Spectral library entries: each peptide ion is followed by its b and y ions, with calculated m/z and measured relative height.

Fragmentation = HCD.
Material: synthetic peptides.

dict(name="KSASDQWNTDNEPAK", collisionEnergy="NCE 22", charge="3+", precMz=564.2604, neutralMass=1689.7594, peaks={147.1128: (7, "y1"), 287.1714: (3, "b3"), 309.1481: (7, "b6^2+"), 315.2027: (28, "y3"), 387.6851: (17, "y7^2+"), 402.1878: (34, "b7^2+"), 444.2453: (7, "y4"), 444.7065: (21, "y8^2+"), 459.2092: (28, "b8^2+"), 489.2303: (10, "b5"), 509.7331: (34, "b9^2+"), 537.7462: (17, "y9^2+"), 567.2465: (7, "b10^2+"), 617.2889: (100, "b6"), 673.3151: (52, "y6"), 688.7893: (14, "b12^2+"), 772.8342: (10, "b14^2+"), 774.3629: (93, "y7"), 803.3682: (34, "b7"), 888.4058: (62, "y8"), 917.4112: (14, "b8"), 1074.4851: (7, "y9")})

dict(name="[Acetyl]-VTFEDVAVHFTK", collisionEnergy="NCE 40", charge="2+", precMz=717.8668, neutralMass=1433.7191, peaks={147.1128: (27, "y1"), 243.1339: (72, "b2"), 248.1605: (27, "y2"), 390.2024: (11, "b3"), 395.2289: (53, "y3"), 401.2345: (2, "y7^2+"), 519.2449: (5, "b4"), 523.2693: (3, "y9^2+"), 532.2878: (100, "y4"), 631.3562: (28, "y5"), 634.2719: (7, "b5"), 702.3933: (35, "y6"), 733.3403: (4, "b6"), 801.4617: (18, "y7"), 804.3774: (2, "b7"), 916.4887: (21, "y8"), 1045.5312: (21, "y9"), 1192.5997: (6, "y10"), 1293.6473: (2, "y11")})

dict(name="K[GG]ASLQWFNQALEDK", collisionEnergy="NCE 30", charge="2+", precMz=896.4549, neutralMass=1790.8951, peaks={147.1128: (19, "y1"), 262.1397: (57, "y2"), 314.1823: (87, "b2"), 391.1823: (41, "y3"), 401.2143: (49, "b3"), 504.2664: (47, "y4"), 514.2984: (45, "b4"), 575.3035: (48, "y5"), 609.3067: (4, "b9^2+"), 642.3569: (43, "b5"), 703.3621: (27, "y6"), 817.4050: (66, "y7"), 823.4021: (3, "b13^2+"), 828.4363: (27, "b6"), 964.4734: (78, "y8"), 975.5047: (24, "b7"), 1089.5476: (10, "b8"), 1150.5527: (100, "y9"), 1217.6062: (7, "b9"), 1278.6113: (52, "y10"), 1391.6954: (26, "y11"), 1401.7274: (8, "b11"), 1478.7274: (63, "y12"), 1549.7645: (17, "y13")})

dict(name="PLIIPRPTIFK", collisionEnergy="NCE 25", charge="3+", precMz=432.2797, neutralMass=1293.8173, peaks={147.1128: (11, "y1"), 211.1441: (26, "b2"), 294.1812: (7, "y2"), 324.2282: (8, "b3"), 345.7367: (1, "b6^2+"), 429.7634: (26, "y7^2+"), 437.3122: (3, "b4"), 444.7869: (3, "b8^2+"), 486.3055: (23, "y8^2+"), 501.3289: (7, "b9^2+"), 542.8475: (100, "y9^2+"), 574.8632: (2, "b10^2+"), 599.3895: (65, "y10^2+"), 605.3657: (3, "y5"), 858.5196: (24, "y7"), 888.5665: (2, "b8"), 971.6036: (4, "y8"), 1001.6506: (5, "b9")})

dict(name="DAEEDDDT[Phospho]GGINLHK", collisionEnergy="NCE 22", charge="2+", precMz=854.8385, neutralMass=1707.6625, peaks={147.1128: (18, "y1"), 187.0713: (21, "b2"), 284.1717: (31, "y2"), 316.1139: (29, "b3"), 445.1565: (26, "b4"), 511.2987: (20, "y4"), 560.1835: (26, "b5"), 675.2104: (15, "b6"), 697.2852: (60, "y12^2+"), 738.4257: (40, "y7"), 761.8065: (30, "y13^2+"), 797.3251: (100, "y14^2+"), 919.4397: (25, "y8"), 1034.4667: (28, "y9"), 1149.4937: (30, "y10"), 1264.5205: (40, "y11"), 1393.5631: (21, "y12")})

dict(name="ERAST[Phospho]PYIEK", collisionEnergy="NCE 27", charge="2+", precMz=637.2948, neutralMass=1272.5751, peaks={147.1128: (22, "y1"), 276.1554: (36, "y2"), 286.1510: (6, "b2"), 389.2395: (15, "y3"), 444.2201: (4, "b4"), 572.7736: (13, "y9^2+"), 625.2341: (11, "b5"), 649.3555: (100, "y5"), 885.3502: (15, "b7"), 988.4387: (5, "y8"), 998.4343: (21, "b8"), 1127.4769: (20, "b9")})

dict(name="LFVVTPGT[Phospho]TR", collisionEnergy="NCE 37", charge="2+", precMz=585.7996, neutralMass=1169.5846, peaks={175.1190: (26, "y1"), 261.1598: (100, "b2"), 306.1311: (5, "y5^2+"), 360.2282: (18, "b3"), 514.2021: (9, "y4"), 611.2549: (30, "y5"), 712.3026: (10, "y6"), 811.3710: (13, "y7"), 910.4394: (10, "y8")})

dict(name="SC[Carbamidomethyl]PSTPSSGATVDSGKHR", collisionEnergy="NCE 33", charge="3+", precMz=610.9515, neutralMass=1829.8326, peaks={175.1190: (8, "y1"), 248.0699: (41, "b2"), 292.6668: (4, "y5^2+"), 312.1779: (8, "y2"), 450.2383: (4, "y8^2+"), 497.2943: (4, "y4"), 514.2676: (3, "y10^2+"), 557.7836: (7, "y11^2+"), 584.3263: (21, "y5"), 601.2996: (9, "y12^2+"), 649.8260: (100, "y13^2+"), 699.3533: (19, "y6"), 700.3499: (37, "y14^2+"), 743.8658: (16, "y15^2+"), 792.3923: (74, "y16^2+"), 798.4217: (10, "y7"), 899.4694: (17, "y8"), 970.5065: (5, "y9"), 1027.5280: (11, "y10"), 1114.5599: (10, "y11"), 1201.5920: (6, "y12"), 1298.6448: (25, "y13")})

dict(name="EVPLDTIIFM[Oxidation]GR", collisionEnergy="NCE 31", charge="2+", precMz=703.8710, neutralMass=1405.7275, peaks={175.1190: (37, "y1"), 229.1183: (100, "b2"), 232.1404: (29, "y2"), 326.1711: (74, "b3"), 379.1758: (10, "y3"), 439.2551: (17, "b4"), 526.2442: (43, "y4"), 541.2892: (3, "y9^2+"), 554.2820: (27, "b5"), 589.8156: (76, "y10^2+"), 639.3283: (87, "y5"), 655.3297: (36, "b6"), 752.4124: (36, "y6"), 853.4600: (40, "y7"), 968.4870: (100, "y8"), 1081.5710: (50, "y9"), 1178.6238: (36, "y10")})

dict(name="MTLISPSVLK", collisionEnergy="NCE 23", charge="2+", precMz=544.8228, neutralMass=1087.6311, peaks={147.1128: (3, "y1"), 233.0954: (58, "b2"), 260.1969: (3, "y2"), 346.1795: (31, "b3"), 428.7787: (21, "y8^2+"), 459.2636: (19, "b4"), 479.3026: (10, "y9^2+"), 543.3501: (19, "y5"), 546.2956: (5, "b5"), 630.3821: (100, "y6"), 743.4662: (79, "y7"), 829.4488: (1, "b8"), 856.5502: (87, "y8"), 942.5328: (1, "b9"), 957.5979: (26, "y9")})

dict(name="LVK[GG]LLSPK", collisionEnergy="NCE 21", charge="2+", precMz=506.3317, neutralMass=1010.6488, peaks={147.1128: (8, "y1"), 213.1598: (37, "b2"), 244.1656: (26, "y2"), 331.1976: (44, "y3"), 400.2554: (31, "y6^2+"), 444.2816: (15, "y4"), 455.2976: (20, "b3"), 557.3657: (29, "y5"), 568.3817: (8, "b4"), 681.4658: (28, "b5"), 768.4978: (19, "b6"), 799.5036: (100, "y6"), 898.5720: (8, "y7")})

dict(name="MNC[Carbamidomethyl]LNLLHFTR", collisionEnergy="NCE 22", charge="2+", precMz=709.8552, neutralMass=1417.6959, peaks={175.1190: (19, "y1"), 276.1666: (15, "y2"), 406.1213: (38, "b3"), 423.2350: (51, "y3"), 560.2939: (100, "y4"), 587.3135: (58, "y9^2+"), 644.3350: (57, "y10^2+"), 673.3780: (49, "y5"), 746.3324: (18, "b6"), 786.4621: (28, "y6"), 859.4164: (14, "b7"), 900.5050: (66, "y7"), 996.4753: (36, "b8"), 1013.5891: (39, "y8"), 1143.5438: (15, "b9"), 1173.6198: (15, "y9")})

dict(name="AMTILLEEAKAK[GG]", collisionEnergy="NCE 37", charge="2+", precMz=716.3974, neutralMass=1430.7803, peaks={203.0849: (71, "b2"), 261.1557: (9, "y1"), 304.1326: (82, "b3"), 417.2166: (23, "b4"), 460.2878: (62, "y3"), 531.3250: (48, "y4"), 660.3675: (47, "y5"), 789.4101: (78, "y6"), 902.4942: (100, "y7"), 1015.5782: (83, "y8"), 1128.6624: (10, "y9"), 1229.7100: (12, "y10")})

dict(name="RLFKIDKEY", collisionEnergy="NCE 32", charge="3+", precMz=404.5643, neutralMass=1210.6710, peaks={182.0812: (38, "y1"), 270.1924: (53, "b2"), 273.1815: (2, "b4^2+"), 311.1237: (4, "y2"), 329.7236: (17, "b5^2+"), 334.1685: (2, "y5^2+"), 387.2371: (12, "b6^2+"), 398.2160: (2, "y6^2+"), 417.2609: (82, "b3"), 439.2187: (17, "y3"), 451.2845: (27, "b7^2+"), 515.8058: (13, "b8^2+"), 545.3558: (100, "b4"), 554.2457: (33, "y4"), 658.4399: (9, "b5"), 667.3297: (9, "y5"), 773.4669: (26, "b6"), 795.4247: (2, "y6")})